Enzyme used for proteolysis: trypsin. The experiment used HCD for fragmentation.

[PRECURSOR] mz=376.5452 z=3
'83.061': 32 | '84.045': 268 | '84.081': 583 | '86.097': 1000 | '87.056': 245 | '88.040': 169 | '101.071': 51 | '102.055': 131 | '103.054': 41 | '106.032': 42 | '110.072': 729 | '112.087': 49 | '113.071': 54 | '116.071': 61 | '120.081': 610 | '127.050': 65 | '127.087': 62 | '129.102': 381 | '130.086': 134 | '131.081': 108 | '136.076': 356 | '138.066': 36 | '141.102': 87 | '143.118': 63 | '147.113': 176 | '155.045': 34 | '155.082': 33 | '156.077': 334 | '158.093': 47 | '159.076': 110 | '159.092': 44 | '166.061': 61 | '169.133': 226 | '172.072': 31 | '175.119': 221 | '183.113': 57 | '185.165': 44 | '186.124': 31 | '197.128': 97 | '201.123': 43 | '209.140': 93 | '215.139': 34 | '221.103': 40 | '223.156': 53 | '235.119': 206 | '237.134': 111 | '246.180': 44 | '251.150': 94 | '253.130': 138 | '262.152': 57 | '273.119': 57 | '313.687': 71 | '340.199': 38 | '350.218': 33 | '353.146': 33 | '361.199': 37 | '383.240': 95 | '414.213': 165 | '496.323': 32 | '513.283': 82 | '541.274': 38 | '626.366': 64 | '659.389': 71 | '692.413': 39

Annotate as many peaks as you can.
imm L/I (86.097), imm H (110.072), imm K-NH3 (84.081), y1-H2O (129.102), imm Y (136.076), imm N (87.056), y1 (147.113), internal YLH (414.213), y1-NH3 (130.086), b2 (159.076), a2 (131.081), y3 (383.240), internal VYLH (513.283), y5 (659.389), b3 (273.119), y2 (246.180), internal LHV (350.218), b4-NH3 (353.146), y4 (496.323)

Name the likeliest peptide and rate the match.
1. TGNPVYLHVK (near certain)